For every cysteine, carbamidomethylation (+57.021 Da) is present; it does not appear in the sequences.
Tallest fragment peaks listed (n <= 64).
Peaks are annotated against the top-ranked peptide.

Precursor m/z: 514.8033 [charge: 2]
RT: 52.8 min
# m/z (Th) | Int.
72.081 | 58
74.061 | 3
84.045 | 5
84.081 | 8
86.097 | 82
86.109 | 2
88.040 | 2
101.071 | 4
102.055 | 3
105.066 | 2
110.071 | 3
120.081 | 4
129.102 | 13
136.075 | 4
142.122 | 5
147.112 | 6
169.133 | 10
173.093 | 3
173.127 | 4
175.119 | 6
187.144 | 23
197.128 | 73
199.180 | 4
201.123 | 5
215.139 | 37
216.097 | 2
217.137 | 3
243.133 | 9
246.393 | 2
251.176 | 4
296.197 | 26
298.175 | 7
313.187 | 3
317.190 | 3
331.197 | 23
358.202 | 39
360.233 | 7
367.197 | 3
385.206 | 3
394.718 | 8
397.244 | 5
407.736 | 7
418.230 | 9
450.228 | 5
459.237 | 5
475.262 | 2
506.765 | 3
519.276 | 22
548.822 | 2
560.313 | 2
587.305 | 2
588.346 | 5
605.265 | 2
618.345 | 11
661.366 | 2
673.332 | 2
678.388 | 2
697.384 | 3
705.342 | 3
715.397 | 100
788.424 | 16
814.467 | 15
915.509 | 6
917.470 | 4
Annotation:
ion	m/z
y1	147.112
y3	331.197
y4	418.230
y5	519.276
y6	618.345
y7	715.397
y7++	358.202
y8	814.467
y8++	407.736
y9	915.509
b2	215.139
y1-H2O	129.102
y3-H2O	313.187
y7-H2O	697.384
b2-H2O	197.128
b3-H2O	296.197
a2	187.144
int TV-CO	173.127
int TV	201.123
int TVP	298.175
int PVTS	385.206
int TVPV	397.244
immonium V	72.081
immonium T	74.061
immonium K-NH3	84.081
immonium L/I	86.097
ID: ITVPVTSPSK
Confidence: 99%
Mass error: +0.7 ppm | Bond coverage: 8 of 9 | Protein's organism: Bacillus atrophaeus

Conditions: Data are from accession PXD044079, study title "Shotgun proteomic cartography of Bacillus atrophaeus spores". This one is from Bacillus atrophaeus ATCC 9372. Sample conditions: strain: ATCC 9372; material: spores; extract: SDS-PAGE single band, trypsin digest. Digestion enzyme: trypsin. Which instrument? Q Exactive HF.